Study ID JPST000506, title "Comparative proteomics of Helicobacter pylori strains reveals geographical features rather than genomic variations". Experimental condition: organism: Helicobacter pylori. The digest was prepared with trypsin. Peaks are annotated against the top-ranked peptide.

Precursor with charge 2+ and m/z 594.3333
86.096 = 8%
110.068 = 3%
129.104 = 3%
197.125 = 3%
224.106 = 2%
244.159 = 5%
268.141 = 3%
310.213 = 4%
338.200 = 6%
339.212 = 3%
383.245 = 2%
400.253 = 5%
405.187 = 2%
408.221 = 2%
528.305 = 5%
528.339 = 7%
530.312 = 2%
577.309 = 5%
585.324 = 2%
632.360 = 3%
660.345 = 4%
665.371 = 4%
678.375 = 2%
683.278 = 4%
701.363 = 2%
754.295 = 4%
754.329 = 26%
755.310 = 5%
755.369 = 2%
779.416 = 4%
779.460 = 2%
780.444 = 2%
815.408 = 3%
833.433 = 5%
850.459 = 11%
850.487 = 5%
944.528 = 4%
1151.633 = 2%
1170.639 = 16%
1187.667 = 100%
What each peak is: y5 665.371, y6 779.416, y7 850.459, b6 660.345, y3-NH3 383.245, y7-NH3 833.433, y9-NH3(2+) 530.312, a2 197.125, a3 310.213, precursor-H2O(2+) 585.324, precursor 1187.667, L/I immonium 86.096
Shortlist: {"(-17.03)-QLIANHQRPK": "90%"}
Modifications: cyclisation to pyroglutamate on the N-terminus; Error: -4.2 ppm; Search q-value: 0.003; Residues the ladder does not order: Q1-I3, Q7-K10